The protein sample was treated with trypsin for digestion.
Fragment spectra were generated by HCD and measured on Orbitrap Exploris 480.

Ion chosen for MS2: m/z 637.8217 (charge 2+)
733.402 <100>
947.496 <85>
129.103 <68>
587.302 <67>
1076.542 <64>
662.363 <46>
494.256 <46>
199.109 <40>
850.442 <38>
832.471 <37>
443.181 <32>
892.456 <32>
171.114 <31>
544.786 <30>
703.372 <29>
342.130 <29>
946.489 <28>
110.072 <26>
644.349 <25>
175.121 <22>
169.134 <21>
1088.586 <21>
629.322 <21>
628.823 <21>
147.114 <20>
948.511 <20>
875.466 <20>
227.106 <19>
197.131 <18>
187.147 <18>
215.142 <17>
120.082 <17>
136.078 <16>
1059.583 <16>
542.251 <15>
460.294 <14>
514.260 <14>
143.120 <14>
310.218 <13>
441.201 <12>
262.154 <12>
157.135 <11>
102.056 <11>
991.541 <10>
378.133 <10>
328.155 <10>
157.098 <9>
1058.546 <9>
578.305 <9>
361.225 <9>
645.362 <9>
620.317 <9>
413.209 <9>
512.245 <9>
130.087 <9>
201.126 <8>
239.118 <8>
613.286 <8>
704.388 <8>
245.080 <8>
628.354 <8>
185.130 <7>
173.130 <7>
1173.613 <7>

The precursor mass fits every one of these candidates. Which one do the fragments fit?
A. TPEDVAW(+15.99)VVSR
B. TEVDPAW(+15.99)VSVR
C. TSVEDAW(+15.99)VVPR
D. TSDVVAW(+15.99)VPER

It is A, TPEDVAW(+15.99)VVSR.

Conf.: 90%
Annotated peaks:
175.12 → y1
262.15 → y2
361.23 → y3
460.29 → y4
662.36 → y5
733.40 → y6
832.47 → y7
947.50 → y8
1076.54 → y9
1173.61 → y10
587.30 → y10(2+)
199.11 → b2
328.16 → b3
443.18 → b4
542.25 → b5
613.29 → b6
644.35 → y5-H2O
1058.55 → y9-H2O
578.31 → y10-H2O(2+)
171.11 → a2
628.82 → precursor-H2O(2+)
629.32 → precursor-NH3(2+)
227.11 → internal PE
245.08 → internal ED
342.13 → internal PED
441.20 → internal PEDV
102.06 → imm. E